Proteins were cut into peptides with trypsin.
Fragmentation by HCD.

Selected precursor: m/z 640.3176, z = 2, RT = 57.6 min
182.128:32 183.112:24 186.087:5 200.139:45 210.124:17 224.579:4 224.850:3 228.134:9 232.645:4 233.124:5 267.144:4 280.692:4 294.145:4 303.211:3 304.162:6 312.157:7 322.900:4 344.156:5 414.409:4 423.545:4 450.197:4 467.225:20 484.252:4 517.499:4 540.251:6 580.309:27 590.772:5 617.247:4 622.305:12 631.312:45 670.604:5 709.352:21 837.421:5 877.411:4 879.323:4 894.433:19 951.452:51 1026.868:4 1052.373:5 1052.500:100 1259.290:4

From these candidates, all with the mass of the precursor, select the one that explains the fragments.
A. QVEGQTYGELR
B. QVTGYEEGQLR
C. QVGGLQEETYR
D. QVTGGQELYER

Option D, QVTGGQELYER.

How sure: almost certain
Ions assigned:
  1052.500 y9
  951.452 y8
  631.312 precursor-H2O^2
  200.139 a2
  580.309 y4
  709.352 y5
  467.225 y3
  894.433 y7
  210.124 b2-H2O
  228.134 b2
  312.157 b3-NH3
  304.162 y2
  344.156 internal-TGGQ
  186.087 internal-GQ
  450.197 y3-NH3
  877.411 y7-NH3